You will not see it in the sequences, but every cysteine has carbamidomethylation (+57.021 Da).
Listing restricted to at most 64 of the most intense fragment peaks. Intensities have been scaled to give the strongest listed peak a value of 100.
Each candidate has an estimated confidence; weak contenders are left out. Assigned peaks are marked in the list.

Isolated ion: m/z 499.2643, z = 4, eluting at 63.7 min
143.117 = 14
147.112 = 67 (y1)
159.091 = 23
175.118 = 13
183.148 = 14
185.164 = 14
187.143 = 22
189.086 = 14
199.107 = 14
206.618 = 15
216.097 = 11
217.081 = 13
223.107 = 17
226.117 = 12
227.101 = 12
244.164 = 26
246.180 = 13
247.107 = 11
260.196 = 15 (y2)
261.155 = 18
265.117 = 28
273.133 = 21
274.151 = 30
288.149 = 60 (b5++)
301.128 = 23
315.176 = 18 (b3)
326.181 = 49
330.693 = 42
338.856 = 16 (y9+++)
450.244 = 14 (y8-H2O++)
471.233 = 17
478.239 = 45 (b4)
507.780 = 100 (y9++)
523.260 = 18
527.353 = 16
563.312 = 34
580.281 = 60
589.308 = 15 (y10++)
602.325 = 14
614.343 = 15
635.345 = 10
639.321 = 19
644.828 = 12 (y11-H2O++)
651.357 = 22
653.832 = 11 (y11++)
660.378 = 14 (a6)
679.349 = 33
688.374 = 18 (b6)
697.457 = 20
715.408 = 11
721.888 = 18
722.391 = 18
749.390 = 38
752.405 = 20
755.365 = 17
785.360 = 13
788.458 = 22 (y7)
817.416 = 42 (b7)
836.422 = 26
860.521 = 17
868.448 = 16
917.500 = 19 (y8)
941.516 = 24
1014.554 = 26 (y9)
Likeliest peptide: ASRYPIEYPESDRAVLK
Match probability: 0.99
Molecular formula: C89H140N24O28
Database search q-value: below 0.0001
Residues the ladder does not order: A1-R3, S11-V15

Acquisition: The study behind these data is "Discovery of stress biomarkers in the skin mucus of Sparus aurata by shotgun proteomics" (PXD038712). Biological source: Sparus aurata. Experimental condition: material: skin mucus; treatment: hypoxia. The proteins were cleaved with trypsin. The instrument was Q Exactive.